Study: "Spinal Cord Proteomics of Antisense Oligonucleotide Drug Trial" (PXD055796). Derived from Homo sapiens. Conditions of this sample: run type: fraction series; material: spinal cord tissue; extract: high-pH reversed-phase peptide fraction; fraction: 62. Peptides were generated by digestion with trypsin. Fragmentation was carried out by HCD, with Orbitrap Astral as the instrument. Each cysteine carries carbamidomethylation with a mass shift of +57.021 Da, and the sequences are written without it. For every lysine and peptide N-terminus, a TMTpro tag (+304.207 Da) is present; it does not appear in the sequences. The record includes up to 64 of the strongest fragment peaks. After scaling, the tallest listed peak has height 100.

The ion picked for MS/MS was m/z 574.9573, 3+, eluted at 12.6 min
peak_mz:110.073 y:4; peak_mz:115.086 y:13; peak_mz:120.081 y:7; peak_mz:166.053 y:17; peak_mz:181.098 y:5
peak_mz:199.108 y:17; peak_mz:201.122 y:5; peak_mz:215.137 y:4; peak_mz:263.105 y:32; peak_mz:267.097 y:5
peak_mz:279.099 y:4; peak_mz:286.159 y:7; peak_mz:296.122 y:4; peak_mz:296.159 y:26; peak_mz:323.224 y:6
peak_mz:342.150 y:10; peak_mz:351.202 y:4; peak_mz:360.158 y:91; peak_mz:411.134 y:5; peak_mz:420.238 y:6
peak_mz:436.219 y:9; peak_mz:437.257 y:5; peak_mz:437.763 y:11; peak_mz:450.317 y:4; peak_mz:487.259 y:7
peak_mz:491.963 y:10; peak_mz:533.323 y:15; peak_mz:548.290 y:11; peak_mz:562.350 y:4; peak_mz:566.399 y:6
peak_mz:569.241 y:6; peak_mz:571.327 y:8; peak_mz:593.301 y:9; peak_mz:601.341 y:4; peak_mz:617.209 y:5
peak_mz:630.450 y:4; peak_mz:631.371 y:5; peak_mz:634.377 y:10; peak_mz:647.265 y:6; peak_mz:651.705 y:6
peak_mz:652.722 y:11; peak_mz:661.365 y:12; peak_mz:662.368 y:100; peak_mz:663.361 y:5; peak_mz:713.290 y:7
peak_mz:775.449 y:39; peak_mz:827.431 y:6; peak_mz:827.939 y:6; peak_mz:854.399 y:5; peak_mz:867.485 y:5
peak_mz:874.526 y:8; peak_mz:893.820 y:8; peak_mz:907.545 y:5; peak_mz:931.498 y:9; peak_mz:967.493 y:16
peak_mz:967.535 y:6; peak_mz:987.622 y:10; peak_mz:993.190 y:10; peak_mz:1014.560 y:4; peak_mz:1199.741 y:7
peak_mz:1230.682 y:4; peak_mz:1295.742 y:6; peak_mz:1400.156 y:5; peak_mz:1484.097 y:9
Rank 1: DLEIVLCSEPPM[Oxidation]
Confidence: high
Other contenders: none close
PTMs: oxidation on M12; Mass error: -2.3 ppm; Intensity explained: 52%; Backbone bonds with an ion: 8 of 11; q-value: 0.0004; Species: Homo sapiens; Observed mass: 1721.850 Da; Stretches of unproven order: L6-E9
Fragment ions:
166.05,y1
199.11,y2-CH4SO
263.11,y2
296.16,y3-CH4SO
342.15,y3-H2O
360.16,y3
420.24,b1
533.32,b2
634.38,a3
662.37,b3
775.45,b4
874.53,b5